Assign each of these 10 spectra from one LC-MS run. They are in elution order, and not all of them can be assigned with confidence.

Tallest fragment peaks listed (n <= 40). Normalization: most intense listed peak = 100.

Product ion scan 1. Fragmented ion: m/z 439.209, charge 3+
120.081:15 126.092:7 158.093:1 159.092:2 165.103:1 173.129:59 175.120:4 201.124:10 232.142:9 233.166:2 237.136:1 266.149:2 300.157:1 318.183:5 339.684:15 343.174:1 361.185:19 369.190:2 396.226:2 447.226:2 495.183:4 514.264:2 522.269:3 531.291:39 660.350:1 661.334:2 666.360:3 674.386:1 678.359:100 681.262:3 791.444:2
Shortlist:
1. VHDK(ac)IWC(cam)C(cam)R	90%
Calculated monoisotopic mass: 1314.5961 Da | Bonds covered: 5 of 8
Peak labels:
175.12  y1
495.18  y3
681.26  y4
237.14  b2
522.27  b4
318.18  b5^2
158.09  y1-17
126.09  immonium K(ac)-17
159.09  immonium W

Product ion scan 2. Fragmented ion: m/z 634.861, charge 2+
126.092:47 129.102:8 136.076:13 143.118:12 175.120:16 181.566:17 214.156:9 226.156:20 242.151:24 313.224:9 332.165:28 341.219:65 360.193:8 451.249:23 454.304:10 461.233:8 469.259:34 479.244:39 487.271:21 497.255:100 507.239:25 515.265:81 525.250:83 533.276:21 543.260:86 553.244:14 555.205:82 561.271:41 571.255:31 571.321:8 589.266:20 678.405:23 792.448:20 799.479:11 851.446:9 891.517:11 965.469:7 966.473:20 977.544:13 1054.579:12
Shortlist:
1. ITYVNPLHGVR	90%
Calculated monoisotopic mass: 1267.7037 Da | Bonds covered: 5 of 10
Peak labels:
175.12  y1
678.41  y6
792.45  y7
891.52  y8
1054.58  y9
360.19  b3-18
136.08  immonium Y

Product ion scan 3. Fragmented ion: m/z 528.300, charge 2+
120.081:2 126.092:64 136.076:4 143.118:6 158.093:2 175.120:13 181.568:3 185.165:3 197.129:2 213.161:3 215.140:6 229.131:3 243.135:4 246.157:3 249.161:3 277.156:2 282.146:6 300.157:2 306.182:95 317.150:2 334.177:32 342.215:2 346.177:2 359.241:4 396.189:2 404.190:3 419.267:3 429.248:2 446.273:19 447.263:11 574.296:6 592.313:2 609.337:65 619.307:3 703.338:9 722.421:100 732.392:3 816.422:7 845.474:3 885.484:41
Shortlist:
1. K(ac)YIYSLAR	95%
Calculated monoisotopic mass: 1054.5811 Da | Bonds covered: 7 of 7
Peak labels:
175.12  y1
246.16  y2
359.24  y3
446.27  y4
609.34  y5
722.42  y6
885.48  y7
334.18  b2
447.26  b3
158.09  y1-17
229.13  y2-17
342.22  y3-17
317.15  b2-17
429.25  b3-18
592.31  b4-18
143.12  a1
306.18  a2
419.27  a3
249.16  int YI-28
277.16  int YI
126.09  immonium K(ac)-17
136.08  immonium Y

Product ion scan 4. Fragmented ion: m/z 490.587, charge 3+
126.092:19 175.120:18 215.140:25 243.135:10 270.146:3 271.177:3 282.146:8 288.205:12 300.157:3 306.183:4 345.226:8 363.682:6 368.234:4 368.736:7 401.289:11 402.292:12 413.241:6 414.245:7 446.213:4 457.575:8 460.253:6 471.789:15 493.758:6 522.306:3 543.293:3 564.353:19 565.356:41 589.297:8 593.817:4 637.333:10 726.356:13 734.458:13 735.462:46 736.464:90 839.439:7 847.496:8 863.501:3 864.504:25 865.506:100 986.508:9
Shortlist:
1. DGK(ac)HIPEETVFR	60%
Peak labels:
175.12  y1
522.31  y4
126.09  immonium K(ac)-17

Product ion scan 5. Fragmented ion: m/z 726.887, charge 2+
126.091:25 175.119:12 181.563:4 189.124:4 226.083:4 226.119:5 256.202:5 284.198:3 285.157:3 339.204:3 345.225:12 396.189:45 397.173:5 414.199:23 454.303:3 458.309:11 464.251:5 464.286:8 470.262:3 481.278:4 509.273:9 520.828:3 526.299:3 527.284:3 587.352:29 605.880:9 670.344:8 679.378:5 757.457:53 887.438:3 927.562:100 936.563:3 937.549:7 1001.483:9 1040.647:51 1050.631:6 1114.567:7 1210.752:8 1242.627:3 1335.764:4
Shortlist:
1. IPQINMNK(ac)EAPR	90%
Calculated monoisotopic mass: 1451.7555 Da | Bonds covered: 6 of 11
Peak labels:
175.12  y1
887.44  y7
1001.48  y8
1114.57  y9
1242.63  y10
670.34  y11^2
339.20  b3
126.09  immonium K(ac)-17

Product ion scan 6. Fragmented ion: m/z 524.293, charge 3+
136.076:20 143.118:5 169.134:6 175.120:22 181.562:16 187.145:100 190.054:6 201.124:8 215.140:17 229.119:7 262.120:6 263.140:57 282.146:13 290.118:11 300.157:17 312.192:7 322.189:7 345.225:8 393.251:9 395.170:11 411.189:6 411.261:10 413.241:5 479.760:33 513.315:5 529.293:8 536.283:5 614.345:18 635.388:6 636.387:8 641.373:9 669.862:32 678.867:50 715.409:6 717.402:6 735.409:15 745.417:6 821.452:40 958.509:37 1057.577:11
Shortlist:
1. TLEK(ac)VHGESLIFR	99%
Calculated monoisotopic mass: 1569.8515 Da | Bonds covered: 9 of 12
Peak labels:
175.12  y1
322.19  y2
635.39  y5
821.45  y7
958.51  y8
479.76  y8^2
1057.58  y9
529.29  y9^2
614.35  y10^2
678.87  y11^2
735.41  y12^2
215.14  b2
669.86  y11-18^2
187.15  a2
201.12  int SL
282.15  int EK(ac)-18
300.16  int EK(ac)
413.24  int LEK(ac)
536.28  int EK(ac)VH
143.12  immonium K(ac)

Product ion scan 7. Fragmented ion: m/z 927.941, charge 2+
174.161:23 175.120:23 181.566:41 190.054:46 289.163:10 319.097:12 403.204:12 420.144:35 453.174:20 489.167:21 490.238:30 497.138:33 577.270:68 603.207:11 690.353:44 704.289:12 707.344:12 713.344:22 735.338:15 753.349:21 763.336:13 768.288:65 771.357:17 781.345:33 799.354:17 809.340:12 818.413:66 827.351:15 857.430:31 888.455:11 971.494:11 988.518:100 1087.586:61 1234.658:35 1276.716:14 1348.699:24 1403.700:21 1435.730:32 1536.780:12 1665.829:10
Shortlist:
1. (ac)-M(ox)ETSNFVK(ac)QLSSNNR	99%
Calculated monoisotopic mass: 1853.8578 Da | Bonds covered: 14 of 14
Peak labels:
175.12  y1
289.16  y2
403.20  y3
490.24  y4
577.27  y5
690.35  y6
818.41  y7
988.52  y8
1087.59  y9
1234.66  y10
1348.70  y11
1435.73  y12
1536.78  y13
1665.83  y14
190.05  b1
319.10  b2
420.14  b3
768.29  b6
971.49  y8-17
489.17  b4-18
603.21  b5-18
704.29  b6-64

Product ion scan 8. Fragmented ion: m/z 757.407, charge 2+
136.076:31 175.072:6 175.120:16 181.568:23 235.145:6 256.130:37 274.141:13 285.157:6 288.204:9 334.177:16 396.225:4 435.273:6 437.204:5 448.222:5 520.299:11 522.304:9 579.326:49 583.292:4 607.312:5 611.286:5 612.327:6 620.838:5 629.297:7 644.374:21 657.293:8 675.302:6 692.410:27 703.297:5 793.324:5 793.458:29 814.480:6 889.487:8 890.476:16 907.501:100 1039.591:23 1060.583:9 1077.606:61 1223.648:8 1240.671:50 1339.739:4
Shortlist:
1. SSVYK(ac)NTLGSFIR	99%
Calculated monoisotopic mass: 1512.7936 Da | Bonds covered: 11 of 12
Peak labels:
175.12  y1
288.20  y2
435.27  y3
522.30  y4
579.33  y5
692.41  y6
793.46  y7
907.50  y8
1077.61  y9
1240.67  y10
620.84  y10^2
1339.74  y11
175.07  b2
274.14  b3
437.20  b4
607.31  b5
889.49  y8-18
890.48  y8-17
1060.58  y9-17
1223.65  y10-17
612.33  y10-17^2
256.13  b3-18
285.16  int K(ac)N
334.18  int YK(ac)
448.22  int YK(ac)N
136.08  immonium Y

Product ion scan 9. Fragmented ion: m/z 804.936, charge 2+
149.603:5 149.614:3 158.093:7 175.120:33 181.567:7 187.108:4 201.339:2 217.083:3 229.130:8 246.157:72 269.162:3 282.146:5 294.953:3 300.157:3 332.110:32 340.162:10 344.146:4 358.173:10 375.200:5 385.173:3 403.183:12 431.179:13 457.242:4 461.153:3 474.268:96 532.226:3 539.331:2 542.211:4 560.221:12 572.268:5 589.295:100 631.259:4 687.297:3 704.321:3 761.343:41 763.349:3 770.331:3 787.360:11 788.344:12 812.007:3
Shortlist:
1. EK(ac)QFLNALVMAFR	45%
2. (ac)-EKQFLNALVMAFR	15%
The doubt is over which residue is modified.
Peak labels under the best match:
175.12  y1
300.16  b2
158.09  y1-17
282.15  b2-18

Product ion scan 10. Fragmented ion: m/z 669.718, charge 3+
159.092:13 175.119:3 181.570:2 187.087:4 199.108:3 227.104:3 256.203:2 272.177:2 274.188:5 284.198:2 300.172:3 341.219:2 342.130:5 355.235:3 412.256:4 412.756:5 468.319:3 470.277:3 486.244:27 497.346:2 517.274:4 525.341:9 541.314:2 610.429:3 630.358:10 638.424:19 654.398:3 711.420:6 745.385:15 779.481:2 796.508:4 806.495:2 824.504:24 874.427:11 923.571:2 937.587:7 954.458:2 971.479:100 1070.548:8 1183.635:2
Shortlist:
1. K(ac)LGALIWLVPEDINEVR	95%
Calculated monoisotopic mass: 2006.1201 Da | Bonds covered: 14 of 16
Peak labels:
175.12  y1
274.19  y2
517.27  y4
630.36  y5
745.39  y6
874.43  y7
971.48  y8
486.24  y8^2
1070.55  y9
1183.64  y10
284.20  b2
341.22  b3
412.26  b4
525.34  b5
638.42  b6
824.50  b7
412.76  b7^2
937.59  b8
954.46  y8-17
806.50  b7-18
256.20  a2
497.35  a5
610.43  a6
796.51  a7
199.11  int PE-28
227.10  int PE
272.18  int IW-28
300.17  int IW
342.13  int PED
355.24  int LGAL
159.09  immonium W

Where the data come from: Sample origin: Saccharomyces cerevisiae. Proteins were digested with trypsin. Recorded with HCD fragmentation (instrument: Orbitrap Eclipse).